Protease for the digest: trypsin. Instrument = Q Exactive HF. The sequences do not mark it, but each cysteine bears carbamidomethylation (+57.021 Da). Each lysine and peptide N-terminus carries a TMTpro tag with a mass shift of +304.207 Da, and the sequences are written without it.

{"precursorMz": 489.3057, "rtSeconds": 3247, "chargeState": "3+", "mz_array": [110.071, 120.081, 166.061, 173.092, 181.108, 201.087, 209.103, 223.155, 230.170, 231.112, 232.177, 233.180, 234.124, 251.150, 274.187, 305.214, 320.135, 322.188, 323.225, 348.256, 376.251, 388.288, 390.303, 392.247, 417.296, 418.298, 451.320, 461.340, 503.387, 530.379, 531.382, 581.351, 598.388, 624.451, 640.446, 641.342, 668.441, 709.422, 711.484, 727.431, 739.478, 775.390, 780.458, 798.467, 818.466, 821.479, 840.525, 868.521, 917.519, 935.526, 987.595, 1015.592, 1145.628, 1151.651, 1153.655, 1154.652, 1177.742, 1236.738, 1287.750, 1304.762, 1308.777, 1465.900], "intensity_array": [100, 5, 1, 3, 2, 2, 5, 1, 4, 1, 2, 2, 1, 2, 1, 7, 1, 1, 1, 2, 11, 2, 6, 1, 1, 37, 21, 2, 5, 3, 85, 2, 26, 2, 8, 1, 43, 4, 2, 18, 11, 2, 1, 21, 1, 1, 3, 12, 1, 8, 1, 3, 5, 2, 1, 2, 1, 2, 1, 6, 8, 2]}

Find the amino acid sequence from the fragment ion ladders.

Taking the precursor at m/z 489.3057 with its charge of 3+, we get a neutral mass of 1464.895 Da.

y series | from C-terminus | start H2O + H+ (19.018):
y1 451.320: +432.302 = K(+304.21)
y2 598.388: +147.068 = F
y3 727.431: +129.043 = E
y4 798.467: +71.036 = A
y5 935.526: +137.059 = H
From the final y ion to the whole peptide (MH+): 530.38 = tentatively L/I + L/I, after taking off the terminal +304.21

Take a proton (1.007) as the start and read the b series from the N-terminus:
b1 418.298: +417.291 = L/I with the terminal +304.21
b2 531.382: +113.084 = L/I
b3 668.441: +137.059 = H
b4 739.478: +71.037 = A
b5 868.521: +129.043 = E
b6 1015.592: +147.071 = F
Delta mass, final b ion to full peptide (MH+ minus water): 432.30 = K(+304.21)

Answer: the peptide is LLHAEFK, with calculated mass 1464.895 Da. The ladders do not distinguish L from I.

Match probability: 0.99
Fragment matches: 110.071 immonium H; 120.081 immonium F; 173.092 int. AE-CO; 181.108 int. HA-CO; 201.087 int. AE; 209.103 int. HA; 223.155 int. LH-CO; 251.150 int. LH; 305.214 cleaved tag; 322.188 int. LHA; 390.303 a1; 418.298 b1; 451.320 y1; 503.387 a2; 531.382 b2; 598.388 y2; 640.446 a3; 668.441 b3; 709.422 y3-H2O; 711.484 a4; 727.431 y3; 739.478 b4; 780.458 y4-H2O; 798.467 y4; 840.525 a5; 868.521 b5; 917.519 y5-H2O; 935.526 y5; 987.595 a6; 1015.592 b6; 1465.900 precursor